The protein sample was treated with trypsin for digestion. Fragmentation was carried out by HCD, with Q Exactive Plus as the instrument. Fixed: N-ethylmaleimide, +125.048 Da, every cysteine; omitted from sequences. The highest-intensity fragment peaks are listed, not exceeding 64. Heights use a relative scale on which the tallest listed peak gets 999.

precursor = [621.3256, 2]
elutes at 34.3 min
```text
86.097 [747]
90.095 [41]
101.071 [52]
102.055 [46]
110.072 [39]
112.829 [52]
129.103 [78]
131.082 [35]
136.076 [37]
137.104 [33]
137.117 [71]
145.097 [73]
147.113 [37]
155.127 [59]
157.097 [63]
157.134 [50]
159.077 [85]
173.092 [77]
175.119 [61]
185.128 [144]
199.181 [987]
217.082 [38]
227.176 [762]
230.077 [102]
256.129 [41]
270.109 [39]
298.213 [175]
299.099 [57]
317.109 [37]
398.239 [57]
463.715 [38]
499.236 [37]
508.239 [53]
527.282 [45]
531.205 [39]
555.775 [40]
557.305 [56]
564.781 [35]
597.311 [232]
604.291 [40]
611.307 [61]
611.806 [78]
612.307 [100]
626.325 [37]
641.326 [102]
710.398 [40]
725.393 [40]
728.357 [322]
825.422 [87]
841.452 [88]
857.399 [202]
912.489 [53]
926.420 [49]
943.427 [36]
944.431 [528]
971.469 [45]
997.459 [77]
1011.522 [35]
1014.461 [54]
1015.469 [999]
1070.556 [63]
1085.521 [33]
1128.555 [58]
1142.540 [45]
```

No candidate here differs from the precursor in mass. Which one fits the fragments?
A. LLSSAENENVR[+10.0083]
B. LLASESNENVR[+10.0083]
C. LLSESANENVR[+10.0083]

The peptide is LLASESNENVR[+10.0083] (B). Matching the b and y ions to the spectrum gives 9 for A, 13 for B and 9 for C.

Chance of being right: 99%
Annotated peaks:
y1 185.128
y3 398.239
y4 527.282
y5 641.326
y6 728.357
y7 857.399
y8 944.431
y9 1015.469
y9 2+ 508.239
y10 1128.555
y10 2+ 564.781
b2 227.176
b3 298.213
y8-H2O 926.420
y8-H2O 2+ 463.715
y9-H2O 997.459
y9-H2O 2+ 499.236
y10-H2O 2+ 555.775
a2 199.181
int(AS-CO) 131.082
int(AS) 159.077
int(SE) 217.082
imm(L/I) 86.097
imm(E) 102.055